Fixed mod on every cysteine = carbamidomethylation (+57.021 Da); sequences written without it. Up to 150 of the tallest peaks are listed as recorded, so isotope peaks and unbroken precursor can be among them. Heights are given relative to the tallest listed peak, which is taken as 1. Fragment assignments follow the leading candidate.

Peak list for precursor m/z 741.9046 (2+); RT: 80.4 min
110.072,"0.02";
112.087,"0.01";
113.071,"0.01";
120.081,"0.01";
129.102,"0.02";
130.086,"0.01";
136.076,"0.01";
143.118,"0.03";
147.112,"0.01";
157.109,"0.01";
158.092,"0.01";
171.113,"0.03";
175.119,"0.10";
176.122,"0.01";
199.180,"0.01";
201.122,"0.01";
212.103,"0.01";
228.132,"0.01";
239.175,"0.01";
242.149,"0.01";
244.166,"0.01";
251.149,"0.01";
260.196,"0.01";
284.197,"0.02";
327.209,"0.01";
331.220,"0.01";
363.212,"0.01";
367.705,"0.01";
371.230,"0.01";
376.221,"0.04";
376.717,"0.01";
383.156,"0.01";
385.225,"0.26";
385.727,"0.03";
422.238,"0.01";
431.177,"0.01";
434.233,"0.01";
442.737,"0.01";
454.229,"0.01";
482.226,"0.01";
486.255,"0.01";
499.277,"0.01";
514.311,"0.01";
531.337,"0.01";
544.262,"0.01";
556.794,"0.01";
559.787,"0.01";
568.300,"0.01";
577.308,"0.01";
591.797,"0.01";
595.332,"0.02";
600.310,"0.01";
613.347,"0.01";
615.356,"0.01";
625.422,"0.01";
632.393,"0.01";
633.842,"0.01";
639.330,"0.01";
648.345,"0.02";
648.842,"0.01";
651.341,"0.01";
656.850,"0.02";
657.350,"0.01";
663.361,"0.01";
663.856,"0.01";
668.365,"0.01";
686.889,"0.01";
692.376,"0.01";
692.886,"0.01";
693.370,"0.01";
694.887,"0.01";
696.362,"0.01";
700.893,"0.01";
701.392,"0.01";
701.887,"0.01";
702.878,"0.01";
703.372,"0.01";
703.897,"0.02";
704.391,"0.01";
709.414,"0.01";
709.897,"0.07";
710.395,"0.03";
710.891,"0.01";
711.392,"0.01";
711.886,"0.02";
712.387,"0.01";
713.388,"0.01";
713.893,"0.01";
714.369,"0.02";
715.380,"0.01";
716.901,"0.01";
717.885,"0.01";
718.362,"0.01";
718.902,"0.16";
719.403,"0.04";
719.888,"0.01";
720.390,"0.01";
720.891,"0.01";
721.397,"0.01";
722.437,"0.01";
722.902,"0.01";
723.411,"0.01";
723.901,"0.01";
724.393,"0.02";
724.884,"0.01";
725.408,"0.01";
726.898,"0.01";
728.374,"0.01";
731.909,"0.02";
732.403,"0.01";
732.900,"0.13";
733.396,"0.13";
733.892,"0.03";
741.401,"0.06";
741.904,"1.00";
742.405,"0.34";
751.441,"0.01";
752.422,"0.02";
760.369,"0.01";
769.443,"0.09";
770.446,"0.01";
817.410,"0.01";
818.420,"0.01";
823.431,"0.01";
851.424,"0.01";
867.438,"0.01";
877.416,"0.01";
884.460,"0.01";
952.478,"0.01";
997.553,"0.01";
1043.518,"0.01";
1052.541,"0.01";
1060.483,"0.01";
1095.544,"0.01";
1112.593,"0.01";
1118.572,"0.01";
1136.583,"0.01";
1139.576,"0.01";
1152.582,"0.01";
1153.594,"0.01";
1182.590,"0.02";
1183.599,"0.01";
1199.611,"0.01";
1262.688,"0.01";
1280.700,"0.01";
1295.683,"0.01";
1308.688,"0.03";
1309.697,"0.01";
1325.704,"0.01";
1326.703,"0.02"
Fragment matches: 175.12 [y1], 331.22 [y2], 531.34 [y4], 769.44 [y6], 385.23 [y6^2+], 884.46 [y7], 442.74 [y7^2+], 997.55 [y8], 499.28 [y8^2+], 556.79 [y9^2+], 1199.61 [y10], 600.31 [y10^2+], 656.85 [y11^2+], 171.11 [b2], 284.20 [b3], 371.23 [b4], 486.26 [b5], 714.37 [b7], 851.42 [b8], 952.48 [b9], 1152.58 [b11], 1308.69 [b12], 157.11 [y1-H2O], 158.09 [y1-NH3], 514.31 [y4-NH3], 615.36 [y5-NH3], 752.42 [y6-NH3], 376.22 [y6-H2O^2+], 867.44 [y7-NH3], 1095.54 [y9-NH3], 1182.59 [y10-NH3], 591.80 [y10-NH3^2+], 1295.68 [y11-NH3], 648.35 [y11-NH3^2+], 696.36 [b7-H2O], 143.12 [a2], 823.43 [a8], 1280.70 [a12], 732.90 [p-H2O^2+], 733.40 [p-NH3^2+], 741.90 [p^2+], 201.12 [LS internal], 431.18 [SS(fo)LD internal], 110.07 [imm H], 112.09 [imm R-NH3], 176.12 [y1 isotope], 385.73 [y6^2+ isotope], 648.84 [y11-NH3^2+ isotope], 657.35 [y11^2+ isotope], 733.89 [p-NH3^2+ isotope], 742.41 [p^2+ isotope], 770.45 [y6 isotope], 1183.60 [y10-NH3 isotope], 1309.70 [b12 isotope]
Sequences that fit:
  GLLSS(fo)LDHTSIRR, 90%
Elemental formula: C62H107N21O21 | Monoisotopic mass: 1481.7950 Da | Precursor mass error: -0.3 ppm | Share of listed intensity explained: 71% | Order not fixed by the main ion series: G1-L2, S10-I11

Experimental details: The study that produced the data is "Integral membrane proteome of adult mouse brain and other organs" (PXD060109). Species: Mus musculus. Experimental condition: genotype: wild type; material: heart; extract: integral membrane fraction (carbonate-extracted); time: adult. Proteins were subjected to digestion with trypsin.